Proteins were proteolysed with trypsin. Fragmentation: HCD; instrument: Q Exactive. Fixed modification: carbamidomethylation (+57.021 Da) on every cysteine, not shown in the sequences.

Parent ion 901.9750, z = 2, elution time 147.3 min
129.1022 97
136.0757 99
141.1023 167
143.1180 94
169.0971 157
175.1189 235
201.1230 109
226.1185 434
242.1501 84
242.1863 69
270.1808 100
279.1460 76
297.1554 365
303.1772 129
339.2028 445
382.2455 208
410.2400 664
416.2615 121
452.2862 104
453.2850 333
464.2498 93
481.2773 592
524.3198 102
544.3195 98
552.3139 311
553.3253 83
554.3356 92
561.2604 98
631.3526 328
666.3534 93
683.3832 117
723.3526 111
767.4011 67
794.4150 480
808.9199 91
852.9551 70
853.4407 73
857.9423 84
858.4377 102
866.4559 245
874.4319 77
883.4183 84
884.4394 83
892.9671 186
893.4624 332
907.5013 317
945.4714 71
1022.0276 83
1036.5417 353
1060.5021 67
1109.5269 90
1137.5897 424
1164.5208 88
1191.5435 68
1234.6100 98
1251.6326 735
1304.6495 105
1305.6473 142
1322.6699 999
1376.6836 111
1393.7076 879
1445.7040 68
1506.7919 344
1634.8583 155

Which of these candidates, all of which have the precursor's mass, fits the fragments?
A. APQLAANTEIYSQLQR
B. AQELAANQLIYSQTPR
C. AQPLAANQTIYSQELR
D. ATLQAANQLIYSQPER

Option A: APQLAANTEIYSQLQR. Ion matches (b and y): 22 for A, 2 for B, 13 for C and 2 for D.

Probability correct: 0.99
Interpreted peaks: 136.0757 (imm. Y); 141.1023 (a2); 169.0971 (b2); 175.1189 (y1); 226.1185 (internal PQ); 242.1501 (internal QL); 279.1460 (b3-H2O); 297.1554 (b3); 303.1772 (y2); 339.2028 (internal PQL); 382.2455 (a4); 410.2400 (b4); 416.2615 (y3); 453.2850 (a5); 464.2498 (b5-NH3); 481.2773 (b5); 524.3198 (a6); 544.3195 (y4); 552.3139 (b6); 631.3526 (y5); 666.3534 (b7); 767.4011 (b8); 794.4150 (y6); 808.9199 (y14-H2O++); 857.9423 (y15-NH3++); 858.4377 (y15-NH3++ isotope); 866.4559 (y15++); 892.9671 (prec-H2O++); 893.4624 (prec-NH3++); 907.5013 (y7); 1036.5417 (y8); 1137.5897 (y9); 1234.6100 (y10-NH3); 1251.6326 (y10); 1304.6495 (y11-H2O); 1305.6473 (y11-NH3); 1322.6699 (y11); 1376.6836 (y12-NH3); 1393.7076 (y12); 1506.7919 (y13); 1634.8583 (y14)